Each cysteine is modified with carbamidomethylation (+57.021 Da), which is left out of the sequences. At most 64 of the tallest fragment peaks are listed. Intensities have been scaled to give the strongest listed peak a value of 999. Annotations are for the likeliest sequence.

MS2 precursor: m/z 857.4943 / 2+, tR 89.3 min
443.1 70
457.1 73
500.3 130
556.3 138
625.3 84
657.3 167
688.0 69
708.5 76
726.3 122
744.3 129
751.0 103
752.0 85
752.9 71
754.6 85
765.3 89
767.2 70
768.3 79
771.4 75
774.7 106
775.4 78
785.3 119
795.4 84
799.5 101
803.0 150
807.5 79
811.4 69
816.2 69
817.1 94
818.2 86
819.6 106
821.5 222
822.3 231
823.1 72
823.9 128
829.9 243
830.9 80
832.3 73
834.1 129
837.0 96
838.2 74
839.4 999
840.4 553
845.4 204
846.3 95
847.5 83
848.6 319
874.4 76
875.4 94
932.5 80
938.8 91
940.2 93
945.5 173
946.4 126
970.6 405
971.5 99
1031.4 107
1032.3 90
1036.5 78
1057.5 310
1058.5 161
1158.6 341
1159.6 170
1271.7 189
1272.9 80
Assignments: 500.3 y4, 970.6 y8, 1057.5 y9, 1158.6 y10, 1271.7 y11, 443.1 b4, 556.3 b5, 657.3 b6, 744.3 b7, 726.3 b7-18, 839.4 b8-18, 848.6 parent-18^2, 840.4 b8-18 13C, 971.5 y8 13C, 1058.5 y9 13C, 1159.6 y10 13C
Peptide matches:
1) LDTILTSIPMEVILR 0.90
Modified residues: none
Precursor error: -0.3 ppm
Cleavages seen: 5 of 14
Order not shown by the fragments: L1-I4, I8-E11, V12-R15

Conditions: Protease used: trypsin. Fragmentation type: CID. The fragment scans are low resolution (about ±0.5 m/z).